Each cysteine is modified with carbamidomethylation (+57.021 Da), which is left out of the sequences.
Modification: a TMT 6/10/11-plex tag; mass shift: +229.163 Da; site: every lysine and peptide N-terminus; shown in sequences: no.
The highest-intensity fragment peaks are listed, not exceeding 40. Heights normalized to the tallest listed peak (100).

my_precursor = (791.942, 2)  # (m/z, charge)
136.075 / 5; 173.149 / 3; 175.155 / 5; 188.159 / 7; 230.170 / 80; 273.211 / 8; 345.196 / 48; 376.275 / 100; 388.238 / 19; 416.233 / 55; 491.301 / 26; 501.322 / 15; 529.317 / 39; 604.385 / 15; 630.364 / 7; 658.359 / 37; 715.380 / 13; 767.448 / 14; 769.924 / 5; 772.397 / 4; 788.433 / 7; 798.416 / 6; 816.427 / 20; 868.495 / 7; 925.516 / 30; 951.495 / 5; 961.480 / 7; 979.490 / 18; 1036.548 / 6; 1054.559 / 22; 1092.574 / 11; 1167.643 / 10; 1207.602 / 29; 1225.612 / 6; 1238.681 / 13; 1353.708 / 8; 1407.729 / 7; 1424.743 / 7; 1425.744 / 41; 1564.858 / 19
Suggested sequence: DAIEGTYIDK
Confidence: confident, 99%
Matched intensity: 85% | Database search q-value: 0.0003 | Source protein: Small ribosomal subunit protein uS17 (NEMVEDRAFT_v1g239074, A7RL80) | Taxon: Nematostella vectensis | Observed mass: 1581.869 Da
Peak identities:
136.075 / 5 "imm Y"; 173.149 / 3 "unknown"; 175.155 / 5 "unknown"; 188.159 / 7 "unknown"; 230.170 / 80 "cleaved tag"; 273.211 / 8 "unknown"; 345.196 / 48 "b1"; 376.275 / 100 "y1"; 388.238 / 19 "a2"; 416.233 / 55 "b2"; 491.301 / 26 "y2"; 501.322 / 15 "a3"; 529.317 / 39 "b3"; 604.385 / 15 "y3"; 630.364 / 7 "a4"; 658.359 / 37 "b4"; 715.380 / 13 "b5"; 767.448 / 14 "y4"; 769.924 / 5 "unknown"; 772.397 / 4 "unknown"; 788.433 / 7 "a6"; 798.416 / 6 "b6-H2O"; 816.427 / 20 "b6"; 868.495 / 7 "y5"; 925.516 / 30 "y6"; 951.495 / 5 "a7"; 961.480 / 7 "b7-H2O"; 979.490 / 18 "b7"; 1036.548 / 6 "y7-H2O"; 1054.559 / 22 "y7"; 1092.574 / 11 "b8"; 1167.643 / 10 "y8"; 1207.602 / 29 "b9"; 1225.612 / 6 "unknown"; 1238.681 / 13 "y9"; 1353.708 / 8 "unknown"; 1407.729 / 7 "unknown"; 1424.743 / 7 "unknown"; 1425.744 / 41 "unknown"; 1564.858 / 19 "unknown"

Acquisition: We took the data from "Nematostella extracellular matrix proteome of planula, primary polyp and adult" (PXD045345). Species sampled: Nematostella vectensis. Experimental condition: material: decellularized mesoglea (extracellular matrix). Proteolysis: trypsin. The mass spectrometer used for acquisition was Q Exactive.